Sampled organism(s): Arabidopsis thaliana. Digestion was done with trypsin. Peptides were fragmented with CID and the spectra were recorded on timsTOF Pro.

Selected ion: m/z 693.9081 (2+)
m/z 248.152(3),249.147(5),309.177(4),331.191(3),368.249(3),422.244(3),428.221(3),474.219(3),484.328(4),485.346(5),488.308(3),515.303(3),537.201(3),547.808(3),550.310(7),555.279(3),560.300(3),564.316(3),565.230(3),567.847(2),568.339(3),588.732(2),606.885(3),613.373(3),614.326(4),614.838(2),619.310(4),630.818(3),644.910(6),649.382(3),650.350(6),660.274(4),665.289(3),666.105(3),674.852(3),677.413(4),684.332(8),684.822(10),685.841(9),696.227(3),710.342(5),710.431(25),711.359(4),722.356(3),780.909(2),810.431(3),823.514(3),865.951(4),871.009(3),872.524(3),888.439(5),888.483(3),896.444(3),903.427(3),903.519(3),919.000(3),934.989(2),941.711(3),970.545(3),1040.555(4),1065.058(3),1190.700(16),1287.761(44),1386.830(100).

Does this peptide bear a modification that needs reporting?
No reportable modification.

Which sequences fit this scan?
VPGPVNIPEPVIR (confidence 99%)

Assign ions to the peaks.
484.328 y4
564.316 b6
613.373 y5
677.413 b7
710.431 y6
823.514 y7
1190.700 y11
1287.761 y12
1386.830 prec